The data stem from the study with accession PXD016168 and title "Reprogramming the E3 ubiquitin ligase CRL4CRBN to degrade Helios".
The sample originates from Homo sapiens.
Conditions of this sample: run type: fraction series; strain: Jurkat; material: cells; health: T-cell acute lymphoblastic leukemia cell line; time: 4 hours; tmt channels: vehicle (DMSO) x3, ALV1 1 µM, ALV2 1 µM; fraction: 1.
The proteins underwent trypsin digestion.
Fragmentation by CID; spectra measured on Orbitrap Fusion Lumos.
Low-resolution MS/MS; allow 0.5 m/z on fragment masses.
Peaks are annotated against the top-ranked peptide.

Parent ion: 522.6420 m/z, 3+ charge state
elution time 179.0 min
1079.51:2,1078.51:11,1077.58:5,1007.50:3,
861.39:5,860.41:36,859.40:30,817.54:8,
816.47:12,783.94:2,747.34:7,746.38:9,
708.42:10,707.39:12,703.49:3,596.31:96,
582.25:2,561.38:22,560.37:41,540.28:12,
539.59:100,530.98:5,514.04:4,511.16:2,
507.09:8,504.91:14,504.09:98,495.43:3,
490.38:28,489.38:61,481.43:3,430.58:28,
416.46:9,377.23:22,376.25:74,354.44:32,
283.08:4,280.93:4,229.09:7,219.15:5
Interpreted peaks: 376.25 -> y1, 489.38 -> y2, 560.37 -> y3, 280.93 -> y3++, 707.39 -> y4, 354.44 -> y4++, 746.38 -> b4, 859.40 -> b5, 430.58 -> b5++, 504.09 -> b6++, 1077.58 -> b7, 539.59 -> b7++, 596.31 -> b8++, 377.23 -> y1 isotope
Leading candidate: [TMT6plex]-WTDNIFAIK[TMT6plex]
Certainty: secure, 99%
Share of listed intensity explained: 73%
Bonds covered: 5 of 8
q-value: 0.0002
Taxon: Homo sapiens
Order not fixed by the main ion series: W1-N4